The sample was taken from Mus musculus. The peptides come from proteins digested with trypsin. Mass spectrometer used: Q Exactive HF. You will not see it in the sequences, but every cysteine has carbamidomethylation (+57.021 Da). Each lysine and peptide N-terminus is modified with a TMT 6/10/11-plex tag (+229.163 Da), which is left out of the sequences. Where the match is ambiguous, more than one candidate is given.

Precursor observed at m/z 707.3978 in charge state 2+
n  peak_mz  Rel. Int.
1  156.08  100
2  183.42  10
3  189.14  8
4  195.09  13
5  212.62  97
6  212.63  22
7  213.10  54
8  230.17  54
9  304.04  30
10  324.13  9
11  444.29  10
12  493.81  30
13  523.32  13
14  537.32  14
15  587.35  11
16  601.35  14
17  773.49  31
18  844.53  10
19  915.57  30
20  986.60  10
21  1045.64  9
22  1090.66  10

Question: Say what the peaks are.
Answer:
m/z 156.08: y1 +H
m/z 213.10: y2 +G
m/z 773.49: b3 +GKE
m/z 844.53: b4 +A
m/z 915.57: b5 +A
m/z 986.60: b6 +A
m/z 493.81: b6^2
m/z 537.32: b7^2 +S
m/z 601.35: b8^2 +Q
m/z 195.09: y2-18
m/z 324.13: y3-17
m/z 230.17: tag ion

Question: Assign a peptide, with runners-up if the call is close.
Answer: {"GKEAAASQGH": "secure, 99%"}